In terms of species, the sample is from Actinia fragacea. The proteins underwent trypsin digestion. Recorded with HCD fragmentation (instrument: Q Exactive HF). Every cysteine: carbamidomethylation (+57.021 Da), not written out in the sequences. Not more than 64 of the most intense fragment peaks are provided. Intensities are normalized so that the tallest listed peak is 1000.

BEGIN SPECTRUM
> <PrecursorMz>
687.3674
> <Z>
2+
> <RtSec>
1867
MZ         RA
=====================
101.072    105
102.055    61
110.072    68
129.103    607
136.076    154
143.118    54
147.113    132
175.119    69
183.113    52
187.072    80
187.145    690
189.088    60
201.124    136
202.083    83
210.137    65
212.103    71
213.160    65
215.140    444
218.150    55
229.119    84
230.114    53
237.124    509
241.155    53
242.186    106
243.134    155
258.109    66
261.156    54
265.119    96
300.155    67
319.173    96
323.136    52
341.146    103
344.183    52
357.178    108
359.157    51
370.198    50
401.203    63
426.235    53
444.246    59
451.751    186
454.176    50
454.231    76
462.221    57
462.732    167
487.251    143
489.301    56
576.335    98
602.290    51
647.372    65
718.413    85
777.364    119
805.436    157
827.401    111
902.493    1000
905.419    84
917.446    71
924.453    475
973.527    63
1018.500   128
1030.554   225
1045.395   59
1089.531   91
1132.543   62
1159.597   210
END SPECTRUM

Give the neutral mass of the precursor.
1372.720 Da, which is the difference m/z − 1.00728 multiplied by 2.

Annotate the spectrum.
102.055 immonium E; 129.103 y1-H2O; 147.113 y1; 187.072 internal EG; 187.145 a2; 201.124 y2-NH3; 212.103 internal SAA-H2O; 215.140 b2; 218.150 y2; 230.114 internal SAA; 243.134 internal LE; 258.109 internal EGA; 300.155 internal LEG; 344.183 b3; 401.203 b4; 451.751 y10²⁺; 454.231 b5-H2O; 489.301 y5; 576.335 y6; 647.372 y7; 718.413 y8; 805.436 y9; 902.493 y10; 924.453 b11-H2O; 973.527 y11; 1030.554 y12; 1159.597 y13

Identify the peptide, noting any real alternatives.
TLEGAPSAASGLTAK
How sure: confident

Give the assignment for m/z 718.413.
m/z 718.413 is due to y8, that is, the last 8 residues (AASGLTAK), charge 1+.